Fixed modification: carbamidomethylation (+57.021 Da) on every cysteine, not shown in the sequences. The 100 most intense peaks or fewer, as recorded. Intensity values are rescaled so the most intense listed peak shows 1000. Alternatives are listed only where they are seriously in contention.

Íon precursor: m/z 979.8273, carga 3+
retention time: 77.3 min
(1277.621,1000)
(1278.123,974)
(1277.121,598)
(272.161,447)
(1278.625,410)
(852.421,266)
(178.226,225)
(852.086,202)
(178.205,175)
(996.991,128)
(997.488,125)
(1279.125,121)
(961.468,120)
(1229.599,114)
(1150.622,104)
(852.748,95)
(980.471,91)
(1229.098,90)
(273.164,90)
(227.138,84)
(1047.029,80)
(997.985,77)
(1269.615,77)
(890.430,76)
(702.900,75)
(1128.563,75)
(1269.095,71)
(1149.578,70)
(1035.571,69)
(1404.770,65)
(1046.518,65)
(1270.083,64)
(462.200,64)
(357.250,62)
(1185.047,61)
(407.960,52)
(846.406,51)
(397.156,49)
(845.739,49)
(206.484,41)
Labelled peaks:
1035.57  y8
961.47  y16^2
996.99  y17^2
1046.52  y18^2
1277.12  y22^2
272.16  b3
1128.56  b11-NH3
462.20  int PSNY
273.16  b3 M+1
997.49  y17^2 M+1
997.99  y17^2 M+2
1277.62  y22^2 M+1
1278.12  y22^2 M+2
1278.63  y22^2 M+3
Leading candidate: TGLIPSNYVAEQAESIDNPLHEAAK[GG]R
Conf.: possible
Precursor neutral mass: 2936.460 Da

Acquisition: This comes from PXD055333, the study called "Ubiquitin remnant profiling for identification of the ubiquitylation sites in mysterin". The origin of the sample is Homo sapiens. Recorded for this sample: strain: HEK293T; material: cells; genotype: mysterin RING finger mutant (H4014N) overexpression; extract: K-ε-GG ubiquitin remnant peptide enrichment. Proteins were proteolysed with trypsin. Spectra were recorded on Orbitrap Fusion Lumos using HCD fragmentation.